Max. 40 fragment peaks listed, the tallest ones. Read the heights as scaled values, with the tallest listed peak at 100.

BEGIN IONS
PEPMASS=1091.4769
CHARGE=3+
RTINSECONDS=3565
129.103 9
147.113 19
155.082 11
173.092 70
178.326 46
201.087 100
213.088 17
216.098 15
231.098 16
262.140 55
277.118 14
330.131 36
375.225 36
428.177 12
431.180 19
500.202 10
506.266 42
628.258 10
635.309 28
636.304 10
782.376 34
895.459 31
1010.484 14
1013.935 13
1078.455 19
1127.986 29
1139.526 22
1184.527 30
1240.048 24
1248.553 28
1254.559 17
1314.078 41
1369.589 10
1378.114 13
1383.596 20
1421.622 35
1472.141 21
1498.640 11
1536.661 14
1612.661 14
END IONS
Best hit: AEETSQMQLVEREENDEDEDLFEMIDK (confident)
Modifications: none | Chemical formula: C134H210N34O57S2 | Mass error: +2.1 ppm | Intensity explained: 92% | Bond coverage: 23 of 26 | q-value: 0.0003 | Precursor neutral mass: 3271.409 Da
Peaks accounted for: y1 147.113; y2 262.140; y3 375.225; y4 506.266; y5 635.309; y6 782.376; y7 895.459; y8 1010.484; y9 1139.526; y10 1254.559; y11 1383.596; y12 1498.640; y13 1612.661; y16^2+ 1013.935; y17^2+ 1078.455; y18^2+ 1127.986; y19^2+ 1184.527; y20^2+ 1248.553; y21^2+ 1314.078; y22^2+ 1378.114; y23^2+ 1421.622; y24^2+ 1472.141; y25^2+ 1536.661; b2 201.087; b3 330.131; b4 431.180; y1-18 129.103; y20-17^2+ 1240.048; y22-17^2+ 1369.589; b5-18 500.202; b6-18 628.258; a2 173.092; int(ET-18) 213.088; int(SQ) 216.098; int(ET) 231.098; int(FE) 277.118

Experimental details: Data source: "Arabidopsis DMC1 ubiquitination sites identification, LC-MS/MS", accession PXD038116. Protein cleavage by trypsin. MS instrument: Orbitrap Fusion Lumos.